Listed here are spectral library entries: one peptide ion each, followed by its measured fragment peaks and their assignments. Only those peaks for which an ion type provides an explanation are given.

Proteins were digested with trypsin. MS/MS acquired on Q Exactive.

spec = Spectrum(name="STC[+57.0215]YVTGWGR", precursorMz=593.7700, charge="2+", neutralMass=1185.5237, ms2=[
    (136.076, 961, "Y immonium"),
    (159.092, 275, "W immonium"),
    (175.119, 129, "y1"),
    (232.141, 92, "y2"),
    (364.187, 442, "internal-YVT"),
    (475.242, 412, "y4"),
    (576.290, 999, "y5"),
    (675.358, 517, "y6"),
    (838.419, 411, "y7")
])
Probability correct: 99%

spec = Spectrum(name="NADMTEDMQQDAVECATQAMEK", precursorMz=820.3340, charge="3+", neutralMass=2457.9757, ms2=[
    (169.061, 120, "b2-NH3"),
    (186.088, 999, "b2"),
    (258.145, 180, "y2-H2O"),
    (276.156, 136, "y2"),
    (301.114, 524, "b3"),
    (315.130, 111, "internal-QDA"),
    (407.195, 340, "y3"),
    (432.154, 167, "b4"),
    (478.233, 347, "y4"),
    (515.193, 160, "b5-H2O"),
    (533.202, 320, "b5"),
    (589.265, 112, "y5-NH3"),
    (606.292, 178, "y5"),
    (707.339, 378, "y6"),
    (777.272, 174, "b7"),
    (778.377, 269, "y7"),
    (881.388, 599, "y8"),
    (1010.427, 744, "y9"),
    (1036.372, 138, "b9"),
    (1109.495, 336, "y10"),
    (1295.559, 140, "y12")
])
Probability correct: 99%

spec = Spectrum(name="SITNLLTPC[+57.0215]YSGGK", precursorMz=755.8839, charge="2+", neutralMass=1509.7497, ms2=[
    (129.103, 178, "y1-H2O"),
    (133.043, 34, "C(cam) immonium"),
    (136.076, 225, "Y immonium"),
    (147.113, 122, "y1"),
    (173.129, 717, "a2"),
    (188.103, 46, "internal-TN-CO"),
    (198.087, 93, "internal-TN-H2O"),
    (200.140, 47, "internal-NL-CO"),
    (201.124, 531, "b2"),
    (215.139, 58, "internal-IT"),
    (216.098, 472, "internal-TN"),
    (228.135, 131, "internal-NL"),
    (258.091, 126, "internal-PC[+57.0215]"),
    (261.156, 52, "y3"),
    (284.161, 129, "b3-H2O"),
    (302.171, 59, "b3"),
    (311.172, 55, "internal-ITN-H2O"),
    (329.182, 303, "internal-ITN"),
    (341.219, 45, "internal-NLL"),
    (348.188, 227, "y4"),
    (398.204, 230, "b4-H2O"),
    (399.188, 32, "b4-NH3"),
    (416.214, 139, "b4"),
    (421.153, 55, "internal-PC[+57.0215]Y"),
    (511.251, 143, "y5"),
    (511.288, 146, "b5-H2O"),
    (512.272, 37, "b5-NH3"),
    (529.298, 171, "b5"),
    (671.282, 58, "y6"),
    (750.324, 42, "y7-H2O"),
    (768.335, 999, "y7"),
    (851.372, 43, "y8-H2O"),
    (869.383, 659, "y8"),
    (964.457, 38, "y9-H2O"),
    (982.467, 436, "y9"),
    (1095.549, 120, "y10"),
    (1209.595, 37, "y11")
])
Probability correct: 99%